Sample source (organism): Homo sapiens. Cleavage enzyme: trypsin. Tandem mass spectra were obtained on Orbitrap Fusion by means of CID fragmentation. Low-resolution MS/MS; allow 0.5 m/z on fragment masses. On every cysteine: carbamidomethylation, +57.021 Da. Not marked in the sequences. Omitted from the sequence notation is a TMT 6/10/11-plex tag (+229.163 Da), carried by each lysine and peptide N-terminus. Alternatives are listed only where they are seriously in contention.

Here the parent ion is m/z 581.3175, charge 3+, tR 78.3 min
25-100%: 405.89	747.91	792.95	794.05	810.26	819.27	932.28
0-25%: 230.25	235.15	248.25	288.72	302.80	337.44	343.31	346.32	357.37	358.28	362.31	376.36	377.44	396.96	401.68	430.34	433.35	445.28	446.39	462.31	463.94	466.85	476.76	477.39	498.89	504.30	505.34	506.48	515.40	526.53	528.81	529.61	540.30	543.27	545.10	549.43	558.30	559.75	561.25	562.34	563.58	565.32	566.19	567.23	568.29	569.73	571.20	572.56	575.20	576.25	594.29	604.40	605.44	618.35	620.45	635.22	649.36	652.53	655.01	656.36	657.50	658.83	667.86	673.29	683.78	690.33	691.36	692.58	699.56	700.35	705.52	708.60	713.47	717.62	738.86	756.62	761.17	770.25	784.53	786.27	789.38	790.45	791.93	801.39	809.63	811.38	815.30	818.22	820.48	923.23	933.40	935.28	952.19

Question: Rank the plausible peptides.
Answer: QFVSQLPHMQAAR (prob. 0.99)

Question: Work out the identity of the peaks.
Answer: 357.37 = y6(2+); 405.89 = y7(2+); 445.28 = y4; 446.39 = y4 13C; 505.34 = b2; 506.48 = b2 13C; 569.73 = y10(2+); 576.25 = y5; 604.40 = b3; 605.44 = b3 13C; 691.36 = b4; 713.47 = y6 or b10(2+); 784.53 = b12(2+); 810.26 = y7; 811.38 = y7 13C; 819.27 = b5

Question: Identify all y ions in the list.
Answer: y4, y5, y6, y7 and y10.

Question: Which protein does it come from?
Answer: Vacuolar protein sorting-associated protein 33A (VPS33A, Q96AX1), residues 336 to 348.